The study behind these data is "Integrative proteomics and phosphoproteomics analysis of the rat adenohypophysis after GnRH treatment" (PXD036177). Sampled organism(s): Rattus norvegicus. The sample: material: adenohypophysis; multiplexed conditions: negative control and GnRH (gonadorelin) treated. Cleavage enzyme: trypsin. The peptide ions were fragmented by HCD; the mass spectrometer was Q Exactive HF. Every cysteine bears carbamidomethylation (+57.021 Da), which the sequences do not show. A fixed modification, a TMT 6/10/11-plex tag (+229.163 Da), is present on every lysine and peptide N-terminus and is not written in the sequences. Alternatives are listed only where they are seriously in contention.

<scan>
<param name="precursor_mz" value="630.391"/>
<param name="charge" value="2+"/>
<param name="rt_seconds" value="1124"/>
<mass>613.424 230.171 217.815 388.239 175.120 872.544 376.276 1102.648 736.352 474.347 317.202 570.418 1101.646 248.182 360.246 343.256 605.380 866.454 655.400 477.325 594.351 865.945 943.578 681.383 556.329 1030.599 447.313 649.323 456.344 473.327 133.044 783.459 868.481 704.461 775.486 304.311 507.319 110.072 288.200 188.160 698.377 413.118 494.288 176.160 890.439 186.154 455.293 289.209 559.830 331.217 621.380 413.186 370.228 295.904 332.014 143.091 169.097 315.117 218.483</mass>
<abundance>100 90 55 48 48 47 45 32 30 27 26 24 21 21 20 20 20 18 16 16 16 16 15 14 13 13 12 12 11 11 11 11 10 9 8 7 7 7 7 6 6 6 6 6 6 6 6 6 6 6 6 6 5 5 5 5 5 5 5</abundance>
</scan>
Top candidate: SAPAVQTK
Probability correct: 99%
PTMs: only the fixed ones
Molecular formula: C50[13C]8H100N12[15N]2O16
Calculated mass: 1258.7651 Da
Bond coverage: 7 of 7
From protein: Trifunctional enzyme subunit beta, mitochondrial (Hadhb, Q60587)
Taxon: Rattus norvegicus
Precursor neutral mass: 1258.767 Da
Termini: one end was not made by the enzyme
Order not shown by the fragments: none
Peak identities: 230.171 [whole tag] | 289.209 [a1] | 317.202 [b1] | 360.246 [a2] | 370.228 [b2-H2O] | 376.276 [y1] | 388.239 [b2] | 477.325 [y2] | 556.329 [b4] | 605.380 [y3] | 621.380 [prec-H2O^2] | 655.400 [b5] | 704.461 [y4] | 775.486 [y5] | 783.459 [b6] | 872.544 [y6] | 943.578 [y7]